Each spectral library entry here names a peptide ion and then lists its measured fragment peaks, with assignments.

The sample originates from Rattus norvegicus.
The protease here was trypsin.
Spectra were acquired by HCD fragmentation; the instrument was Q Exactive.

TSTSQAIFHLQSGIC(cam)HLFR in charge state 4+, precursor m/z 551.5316
143.082	14	?
147.113	6	?
161.092	33	a2
171.077	12	b2-H2O
175.119	11	y1
185.092	5	?
189.087	17	b2
199.181	65	?
216.098	12	?
227.175	73	?
251.152	6	?
285.134	10	?
287.136	6	int. SQA
322.187	8	y2
341.263	5	?
380.723	8	?
381.224	16	?
398.219	8	int. IFH
435.271	9	y3
438.268	10	?
462.269	5	?
463.269	8	?
572.331	12	y4
576.353	6	?
610.263	5	?
663.385	12	?
684.352	7	y11^2+
732.358	12	y5
742.417	5	?
759.437	9	?
760.439	52	?
761.440	100	?
815.444	6	?
849.945	9	y14^2+
873.518	9	?
874.528	29	?
875.529	39	?
989.498	12	y8
1117.561	10	y9
1230.641	9	y10
Assignment confidence: 0.99

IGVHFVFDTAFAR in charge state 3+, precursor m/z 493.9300
145.097	22	?
147.113	28	?
156.080	14	?
158.093	25	y1-NH3
159.092	49	?
170.060	74	?
175.119	94	y1
191.118	18	?
217.082	16	int. DT
219.150	19	?
229.129	14	y2-NH3
246.157	35	y2
250.121	17	?
285.136	19	int. HF
294.156	32	int. GVH
300.785	23	?
300.822	25	?
305.127	35	?
322.154	23	?
323.156	24	?
393.224	100	y3
441.226	26	int. GVHF
446.272	25	?
464.259	78	y4
465.270	22	?
489.322	20	?
540.296	18	?
554.307	21	b5
565.309	58	y5
620.089	15	?
635.385	36	?
636.391	75	?
653.378	36	b6
662.320	20	y6-H2O
680.335	40	y6
798.440	14	?
799.451	49	?
809.390	19	y7-H2O
827.414	24	y7
1074.579	16	?
Assignment confidence: 0.99